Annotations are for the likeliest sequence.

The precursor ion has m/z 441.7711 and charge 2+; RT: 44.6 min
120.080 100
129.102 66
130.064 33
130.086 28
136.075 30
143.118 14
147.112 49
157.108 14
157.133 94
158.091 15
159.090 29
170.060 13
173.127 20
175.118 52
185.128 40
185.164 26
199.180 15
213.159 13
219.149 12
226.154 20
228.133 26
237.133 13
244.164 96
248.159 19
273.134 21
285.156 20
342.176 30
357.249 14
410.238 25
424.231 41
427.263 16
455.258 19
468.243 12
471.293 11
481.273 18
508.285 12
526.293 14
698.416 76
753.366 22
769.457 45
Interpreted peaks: 147.11 [y1], 244.16 [y2], 357.25 [y3], 471.29 [y4], 698.42 [y7], 769.46 [y8], 185.13 [b2], 526.29 [b6], 129.10 [y1-H2O], 130.09 [y1-NH3], 226.15 [y2-H2O], 508.29 [b6-H2O], 157.13 [a2], 228.13 [int. GGL], 285.16 [int. GLN], 342.18 [int. GGLN]
Peptide candidates:
* LAGGLNLPK	0.99
Protein's organism: Mus musculus; Order taken from the database: G3-L5

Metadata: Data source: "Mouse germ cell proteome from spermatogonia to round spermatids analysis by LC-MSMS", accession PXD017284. The biological material was derived from Mus musculus. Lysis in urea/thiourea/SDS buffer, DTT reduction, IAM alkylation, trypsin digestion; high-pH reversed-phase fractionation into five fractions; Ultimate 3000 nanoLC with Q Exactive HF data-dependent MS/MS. Recorded for this sample: material: male germ cells; fraction: fraction 5. Protease for the digest: trypsin. Spectra were acquired by HCD fragmentation; the instrument was Q Exactive HF.